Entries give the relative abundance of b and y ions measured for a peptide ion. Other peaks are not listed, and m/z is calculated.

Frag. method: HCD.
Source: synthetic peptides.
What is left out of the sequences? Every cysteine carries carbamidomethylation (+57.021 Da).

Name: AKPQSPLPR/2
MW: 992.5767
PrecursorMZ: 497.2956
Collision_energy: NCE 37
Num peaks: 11
175.119 80 y1
200.139 80 b2
241.658 30 y4^2+
272.172 110 y2
385.256 20 y3
397.730 330 y7^2+
461.777 40 y8^2+
482.309 330 y4
569.341 719 y5
697.399 260 y6
794.452 999 y7

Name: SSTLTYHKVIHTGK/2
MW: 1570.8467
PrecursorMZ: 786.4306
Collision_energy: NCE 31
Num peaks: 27
147.113 310 y1
175.071 110 b2
204.134 300 y2
276.119 330 b3
305.182 999 y3
389.203 130 b4
442.241 609 y4
460.277 80 y8^2+
490.251 150 b5
541.809 130 y9^2+
555.325 390 y5
592.333 220 y10^2+
634.343 170 b11^2+
648.875 150 y11^2+
654.393 370 y6
684.867 300 b12^2+
699.399 230 y12^2+
713.378 280 b13^2+
782.488 300 y7
790.373 240 b7
918.468 250 b8
919.547 689 y8
1017.536 380 b9
1082.611 390 y9
1130.620 440 b10
1183.658 450 y10
1267.679 280 b11

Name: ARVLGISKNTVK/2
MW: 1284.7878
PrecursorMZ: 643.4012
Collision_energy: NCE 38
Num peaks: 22
147.113 999 y1
228.146 260 b2
246.181 599 y2
327.214 80 b3
347.229 290 y3
413.269 100 b8^2+
440.298 300 b4
470.290 420 b9^2+
480.298 90 y9^2+
497.319 450 b5
520.814 410 b10^2+
570.348 200 b11^2+
589.367 70 y5
610.404 769 b6
676.399 150 y6
697.436 719 b7
825.531 659 b8
846.504 90 y8
939.573 330 b9
1040.621 170 b10
1058.657 110 y10
1139.690 70 b11

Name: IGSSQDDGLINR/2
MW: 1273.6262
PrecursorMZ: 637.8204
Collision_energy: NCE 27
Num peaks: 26
171.113 250 b2
175.119 100 y1
258.145 200 b3
289.162 360 y2
344.193 20 y6^2+
345.177 60 b4
402.246 240 y3
465.736 160 y8^2+
473.235 90 b5
509.252 140 y9^2+
515.330 120 y4
552.768 190 y10^2+
572.352 460 y5
581.278 200 y11^2+
588.262 170 b6
687.378 799 y6
703.289 130 b7
760.311 30 b8
802.405 999 y7
873.395 60 b9
930.464 420 y8
986.479 60 b10
1017.496 320 y9
1100.522 10 b11
1104.528 230 y10
1161.549 519 y11

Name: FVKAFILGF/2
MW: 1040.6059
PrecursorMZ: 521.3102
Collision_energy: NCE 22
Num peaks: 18
166.086 460 y1
223.108 999 y2
247.144 170 b2
336.192 230 y3
353.718 20 b6^2+
375.239 20 b3
410.260 50 b7^2+
438.771 80 b8^2+
446.276 40 b4
449.276 50 y4
593.345 90 b5
596.344 20 y5
667.381 20 y6
706.429 450 b6
795.476 490 y7
819.513 809 b7
876.534 370 b8
894.545 50 y8

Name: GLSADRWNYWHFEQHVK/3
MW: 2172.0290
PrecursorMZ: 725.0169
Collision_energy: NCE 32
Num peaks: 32
147.113 999 y1
171.113 400 b2
246.181 519 y2
258.145 200 b3
383.240 360 y3
462.738 519 y7^2+
511.299 200 y4
532.251 80 b9^2+
555.778 120 y8^2+
600.310 80 b6
625.291 160 b10^2+
640.341 400 y5
693.821 559 b11^2+
694.331 480 y10^2+
767.355 320 b12^2+
786.389 120 b7
787.410 919 y6
831.876 599 b13^2+
895.905 999 b14^2+
900.432 559 b8
922.934 80 y13^2+
924.469 759 y7
958.453 120 y14^2+
964.435 440 b15^2+
1001.969 440 y15^2+
1013.969 120 b16^2+
1063.496 799 b9
1110.548 120 y8
1249.575 799 b10
1386.634 120 b11
1387.654 120 y10
1790.803 40 b14

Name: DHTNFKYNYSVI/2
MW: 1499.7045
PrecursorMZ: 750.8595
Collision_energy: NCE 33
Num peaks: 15
132.102 60 y1
231.170 110 y2
253.093 999 b2
354.141 160 b3
468.184 130 b4
510.730 60 b8^2+
592.262 30 b9^2+
615.252 250 b5
635.778 120 b10^2+
743.347 80 b6
906.410 50 b7
1020.453 80 b8
1183.517 50 b9
1248.626 40 y10
1270.549 70 b10

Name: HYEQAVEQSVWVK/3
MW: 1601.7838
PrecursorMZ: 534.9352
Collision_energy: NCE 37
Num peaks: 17
147.113 360 y1
246.181 260 y2
279.619 100 b4^2+
301.130 639 b2
315.138 40 b5^2+
429.193 20 b7^2+
430.172 200 b3
432.261 450 y3
531.329 110 y4
558.231 689 b4
586.273 10 b10^2+
618.361 280 y5
629.268 999 b5
728.336 180 b6
746.420 150 y6
875.462 230 y7
974.531 20 y8

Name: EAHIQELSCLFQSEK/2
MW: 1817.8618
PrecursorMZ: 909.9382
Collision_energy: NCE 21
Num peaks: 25
147.113 110 y1
276.155 60 y2
338.146 440 b3
363.187 190 y3
451.230 450 b4
491.246 160 y4
579.289 250 b5
638.314 130 y5
708.331 230 b6
751.398 110 y6
772.364 80 b13^2+
809.898 999 y13^2+
821.415 330 b7
845.417 240 y14^2+
908.447 120 b8
911.429 120 y7
998.461 290 y8
1068.478 60 b9
1111.545 220 y9
1181.562 130 b10
1240.588 270 y10
1328.630 130 b11
1368.646 609 y11
1456.689 150 b12
1481.730 230 y12

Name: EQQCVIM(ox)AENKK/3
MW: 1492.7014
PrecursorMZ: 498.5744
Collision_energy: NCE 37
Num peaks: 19
147.113 238 y1
258.108 119 b2
275.208 226 y2
295.169 71 y5^2+
368.687 262 y6^2+
386.167 59 b3
389.251 464 y3
425.229 380 y7^2+
474.763 131 y8^2+
518.293 274 y4
546.198 107 b4
554.778 131 y9^2+
589.330 999 y5
618.807 24 y10^2+
645.266 48 b5
736.366 868 y6
849.450 464 y7
948.518 95 y8
1108.549 12 y9